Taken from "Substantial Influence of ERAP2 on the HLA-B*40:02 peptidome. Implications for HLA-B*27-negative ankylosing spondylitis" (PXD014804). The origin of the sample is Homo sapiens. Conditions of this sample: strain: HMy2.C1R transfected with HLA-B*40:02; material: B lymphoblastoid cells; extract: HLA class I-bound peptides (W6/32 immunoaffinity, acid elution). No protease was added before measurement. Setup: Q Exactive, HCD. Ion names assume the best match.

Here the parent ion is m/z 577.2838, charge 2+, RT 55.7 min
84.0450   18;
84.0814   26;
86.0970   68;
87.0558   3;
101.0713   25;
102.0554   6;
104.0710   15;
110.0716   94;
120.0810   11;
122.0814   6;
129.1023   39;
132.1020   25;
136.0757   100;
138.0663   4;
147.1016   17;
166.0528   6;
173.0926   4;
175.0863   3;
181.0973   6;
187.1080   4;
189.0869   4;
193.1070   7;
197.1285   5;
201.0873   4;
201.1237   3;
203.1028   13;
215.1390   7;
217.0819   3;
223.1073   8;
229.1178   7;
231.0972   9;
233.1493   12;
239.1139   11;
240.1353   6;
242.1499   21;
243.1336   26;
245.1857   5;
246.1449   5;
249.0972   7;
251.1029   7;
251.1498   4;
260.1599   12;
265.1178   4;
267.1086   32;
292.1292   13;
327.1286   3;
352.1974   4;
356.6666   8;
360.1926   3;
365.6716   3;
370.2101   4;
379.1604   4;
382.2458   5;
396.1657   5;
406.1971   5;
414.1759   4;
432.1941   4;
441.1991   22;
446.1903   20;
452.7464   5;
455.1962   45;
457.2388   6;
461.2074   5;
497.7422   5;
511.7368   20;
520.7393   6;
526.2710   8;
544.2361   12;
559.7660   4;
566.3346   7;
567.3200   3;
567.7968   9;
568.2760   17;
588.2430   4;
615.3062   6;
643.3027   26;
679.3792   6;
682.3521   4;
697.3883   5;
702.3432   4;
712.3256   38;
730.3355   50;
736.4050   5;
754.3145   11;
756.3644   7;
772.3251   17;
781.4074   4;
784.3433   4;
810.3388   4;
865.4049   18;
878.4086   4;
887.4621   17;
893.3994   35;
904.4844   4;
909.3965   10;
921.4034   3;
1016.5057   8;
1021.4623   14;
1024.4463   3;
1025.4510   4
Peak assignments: 84.05 -> immonium E-H2O, 86.10 -> immonium L/I, 102.06 -> immonium E, 110.07 -> immonium H, 120.08 -> immonium F, 132.10 -> y1, 239.11 -> a2, 245.19 -> y2, 249.10 -> b2-H2O, 267.11 -> b2, 382.25 -> y3, 396.17 -> b3-H2O, 414.18 -> b3, 446.19 -> b8-H2O++, 455.20 -> b8++, 511.74 -> b9++, 566.33 -> y5, 568.28 -> prec-H2O++, 588.24 -> b5, 754.31 -> b7-H2O, 772.33 -> b7, 887.46 -> y8, 1016.51 -> y9
Peptide: HEFSSPSHLL
ID confidence: 99%
Competing matches: none
Chemical formula: C52H76N14O16; Bonds covered: 7 of 9; Source protein: Tumor protein 63 (TP63, Q9H3D4); Residues whose order the peaks leave open: P6-S7